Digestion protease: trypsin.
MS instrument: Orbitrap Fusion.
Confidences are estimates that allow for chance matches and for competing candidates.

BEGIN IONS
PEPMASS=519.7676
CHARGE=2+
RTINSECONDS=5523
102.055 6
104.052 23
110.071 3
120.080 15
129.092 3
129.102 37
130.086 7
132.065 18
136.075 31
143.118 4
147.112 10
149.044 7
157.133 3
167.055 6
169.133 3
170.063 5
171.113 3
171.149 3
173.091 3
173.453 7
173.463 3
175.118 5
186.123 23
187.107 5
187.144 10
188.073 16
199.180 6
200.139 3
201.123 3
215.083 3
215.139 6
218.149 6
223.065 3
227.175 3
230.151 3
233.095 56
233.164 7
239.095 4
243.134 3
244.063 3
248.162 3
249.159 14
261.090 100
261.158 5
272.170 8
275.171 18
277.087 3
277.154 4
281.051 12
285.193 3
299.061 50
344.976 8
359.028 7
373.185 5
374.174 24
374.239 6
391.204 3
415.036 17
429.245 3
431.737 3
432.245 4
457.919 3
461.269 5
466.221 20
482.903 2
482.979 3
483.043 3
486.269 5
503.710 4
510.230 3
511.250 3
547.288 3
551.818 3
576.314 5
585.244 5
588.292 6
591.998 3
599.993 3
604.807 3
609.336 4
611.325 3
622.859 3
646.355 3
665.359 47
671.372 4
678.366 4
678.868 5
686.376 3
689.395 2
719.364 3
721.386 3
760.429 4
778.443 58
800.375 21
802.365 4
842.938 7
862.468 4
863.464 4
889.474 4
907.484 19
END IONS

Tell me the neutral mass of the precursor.
Taking the proton mass 1.00728 off the m/z and then multiplying by 2 gives 1037.521 Da.

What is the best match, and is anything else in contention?
MELFGSVGKA (high)

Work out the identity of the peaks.
218.149  y2
275.171  y3
374.239  y4
461.269  y5
665.359  y7
778.443  y8
907.484  y9
261.090  b2
374.174  b3
200.139  y2-H2O
201.123  y2-NH3
760.429  y8-H2O
889.474  y9-H2O
233.095  a2
511.250  precursor-NH3++
186.123  internal GK
187.107  internal SV
215.139  internal EL-CO
233.164  internal LF-CO
243.134  internal EL
261.158  internal LF
285.193  internal VGK
102.055  imm(E)
104.052  imm(M)
120.080  imm(F)

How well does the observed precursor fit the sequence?
The calculated value is m/z 519.7681, and the resulting error is -0.9 ppm.